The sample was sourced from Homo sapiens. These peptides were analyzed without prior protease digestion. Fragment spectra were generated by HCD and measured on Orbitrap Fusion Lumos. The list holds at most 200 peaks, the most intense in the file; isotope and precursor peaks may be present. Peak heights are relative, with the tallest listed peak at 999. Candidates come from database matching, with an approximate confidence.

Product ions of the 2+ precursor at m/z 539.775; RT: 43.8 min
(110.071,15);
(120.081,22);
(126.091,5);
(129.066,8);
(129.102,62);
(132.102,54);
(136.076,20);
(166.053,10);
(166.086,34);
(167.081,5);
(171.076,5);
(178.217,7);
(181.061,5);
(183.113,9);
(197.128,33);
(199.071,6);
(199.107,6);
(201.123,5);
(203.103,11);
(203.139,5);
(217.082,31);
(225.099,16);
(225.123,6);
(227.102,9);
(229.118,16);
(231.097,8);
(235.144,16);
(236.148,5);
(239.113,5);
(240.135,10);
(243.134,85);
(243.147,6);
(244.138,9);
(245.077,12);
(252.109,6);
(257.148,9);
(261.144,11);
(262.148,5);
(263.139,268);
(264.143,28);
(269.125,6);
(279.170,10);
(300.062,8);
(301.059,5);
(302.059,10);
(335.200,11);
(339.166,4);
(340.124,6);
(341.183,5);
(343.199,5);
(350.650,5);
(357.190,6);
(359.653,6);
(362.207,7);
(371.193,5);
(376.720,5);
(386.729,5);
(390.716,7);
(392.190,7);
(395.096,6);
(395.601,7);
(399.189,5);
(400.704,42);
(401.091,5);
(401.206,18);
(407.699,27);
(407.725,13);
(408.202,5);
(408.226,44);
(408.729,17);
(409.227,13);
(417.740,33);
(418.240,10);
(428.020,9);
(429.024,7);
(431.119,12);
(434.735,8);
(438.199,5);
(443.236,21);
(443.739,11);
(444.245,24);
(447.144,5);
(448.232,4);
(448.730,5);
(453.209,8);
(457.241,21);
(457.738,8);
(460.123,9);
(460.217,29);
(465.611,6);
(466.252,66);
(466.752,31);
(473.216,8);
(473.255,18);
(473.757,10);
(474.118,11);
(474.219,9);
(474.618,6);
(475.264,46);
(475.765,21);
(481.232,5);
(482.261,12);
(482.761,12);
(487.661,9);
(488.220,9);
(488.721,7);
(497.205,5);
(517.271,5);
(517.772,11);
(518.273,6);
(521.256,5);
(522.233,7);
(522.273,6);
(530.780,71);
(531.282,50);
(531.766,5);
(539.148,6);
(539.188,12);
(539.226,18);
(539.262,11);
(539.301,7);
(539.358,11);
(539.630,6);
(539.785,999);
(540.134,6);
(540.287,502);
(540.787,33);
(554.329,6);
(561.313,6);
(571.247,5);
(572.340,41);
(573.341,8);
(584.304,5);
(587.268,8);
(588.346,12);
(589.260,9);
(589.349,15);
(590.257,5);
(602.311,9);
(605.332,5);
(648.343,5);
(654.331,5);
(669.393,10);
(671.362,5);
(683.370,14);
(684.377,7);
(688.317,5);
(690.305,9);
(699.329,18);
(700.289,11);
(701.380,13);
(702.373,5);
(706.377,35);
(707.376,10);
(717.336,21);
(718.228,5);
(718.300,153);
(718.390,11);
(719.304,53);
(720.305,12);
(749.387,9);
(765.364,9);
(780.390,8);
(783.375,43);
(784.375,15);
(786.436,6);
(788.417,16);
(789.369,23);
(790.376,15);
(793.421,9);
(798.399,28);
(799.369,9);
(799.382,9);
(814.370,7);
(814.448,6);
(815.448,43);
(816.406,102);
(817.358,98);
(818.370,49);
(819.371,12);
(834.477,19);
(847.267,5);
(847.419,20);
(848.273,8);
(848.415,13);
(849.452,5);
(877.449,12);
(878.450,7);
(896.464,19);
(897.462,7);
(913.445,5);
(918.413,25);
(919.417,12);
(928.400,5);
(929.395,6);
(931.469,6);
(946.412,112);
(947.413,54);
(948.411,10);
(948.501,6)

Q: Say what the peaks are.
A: 166.086 is y1 +F | 263.139 is y2 +P | 362.207 is y3 +V | 605.332 is y5 +KD | 706.377 is y6 +T | 834.477 is y7 +K | 417.740 is y7++ | 482.261 is y8++ +E | 245.077 is b2 +DE | 474.219 is b4 +KT | 602.311 is b5 +K | 717.336 is b6 +D | 816.406 is b7 +V | 473.255 is y8-H2O++ | 584.304 is b5-H2O | 699.329 is b6-H2O | 798.399 is b7-H2O | 799.382 is b7-NH3 | 448.232 is b8-H2O++ | 217.082 is a2 | 788.417 is a7 | 343.199 is int KDV | 444.245 is int TKDV | 120.081 is immonium F | 264.143 is y2 isotope | 418.240 is y7++ isotope | 473.757 is y8-H2O++ isotope | 482.761 is y8++ isotope | 707.376 is y6 isotope

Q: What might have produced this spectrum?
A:
1) DEKTKDVPF	0.99

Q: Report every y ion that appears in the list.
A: y1, y2, y3, y5, y6, y7 and y8.

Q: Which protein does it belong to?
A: A-kinase anchor protein 12 (AKAP12, Q02952), residues 1272 to 1280.

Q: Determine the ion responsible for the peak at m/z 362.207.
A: m/z 362.207 is y3: the last 3 residues (VPF), charge 1+.

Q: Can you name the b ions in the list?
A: b2, b4, b5, b6 and b7.